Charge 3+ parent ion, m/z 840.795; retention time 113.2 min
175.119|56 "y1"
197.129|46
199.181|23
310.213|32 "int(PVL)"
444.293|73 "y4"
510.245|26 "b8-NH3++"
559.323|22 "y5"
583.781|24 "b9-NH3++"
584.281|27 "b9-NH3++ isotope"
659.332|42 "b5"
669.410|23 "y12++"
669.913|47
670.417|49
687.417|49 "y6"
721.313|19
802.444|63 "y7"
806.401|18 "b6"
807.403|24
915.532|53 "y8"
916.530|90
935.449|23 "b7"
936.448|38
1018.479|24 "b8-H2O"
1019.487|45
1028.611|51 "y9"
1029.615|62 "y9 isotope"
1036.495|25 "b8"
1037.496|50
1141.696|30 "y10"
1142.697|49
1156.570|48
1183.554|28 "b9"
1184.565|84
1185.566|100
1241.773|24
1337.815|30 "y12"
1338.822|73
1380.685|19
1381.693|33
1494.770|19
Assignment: [Delta:H(2)C(2)]-RMPTFFETFPVLLLDKDGIVR, probability 75%
Neutral mass: 2519.363 Da

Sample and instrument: Sample from Chlamydomonas reinhardtii. The peptides come from proteins digested with trypsin. The mass spectrometer was Orbitrap Exploris 480.